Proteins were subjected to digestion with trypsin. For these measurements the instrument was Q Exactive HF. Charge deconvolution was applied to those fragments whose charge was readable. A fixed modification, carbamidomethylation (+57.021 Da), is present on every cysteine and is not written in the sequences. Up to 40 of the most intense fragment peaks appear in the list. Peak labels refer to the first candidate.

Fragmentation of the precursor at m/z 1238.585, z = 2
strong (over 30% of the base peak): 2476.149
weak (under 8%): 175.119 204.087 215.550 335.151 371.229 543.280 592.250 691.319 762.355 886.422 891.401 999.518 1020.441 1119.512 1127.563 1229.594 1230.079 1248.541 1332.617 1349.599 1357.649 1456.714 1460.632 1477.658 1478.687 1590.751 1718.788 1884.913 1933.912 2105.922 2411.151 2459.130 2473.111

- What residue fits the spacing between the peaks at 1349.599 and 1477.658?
  The two peaks differ by 128.059; this matches glutamine (Q), residue mass 128.059.

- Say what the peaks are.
  175.119 [y1+], 335.151 [y2+], 371.229 [b3+], 543.280 [b5+], 592.250 [y4+], 691.319 [y5+], 762.355 [y6+], 886.422 [b8+], 891.401 [y7+], 999.518 [b9+], 1020.441 [y8+], 1119.512 [y9+], 1127.563 [b10+], 1229.594 [precursor-H2O++], 1230.079 [precursor-NH3++], 1248.541 [y10+], 1349.599 [y11+], 1357.649 [b12+], 1456.714 [b13+], 1460.632 [y12-NH3+], 1477.658 [y12+], 1590.751 [y13+], 1718.788 [y14+], 1884.913 [b17+], 1933.912 [y16+], 2105.922 [y18+], 2476.149 [precursor+]

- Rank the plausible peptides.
  KLEGDNTQLQTEVEEAVQECR (very strong)

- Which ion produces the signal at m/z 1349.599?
  The signal at m/z 1349.599 corresponds to y11+, namely the last 11 residues (TEVEEAVQECR), charge 1+.

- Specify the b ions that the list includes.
  b3, b5, b8, b9, b10, b12, b13 and b17.

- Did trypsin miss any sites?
  1 altogether: after K1.

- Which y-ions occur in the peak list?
  y1, y2, y4, y5, y6, y7, y8, y9, y10, y11, y12, y13, y14, y16 and y18.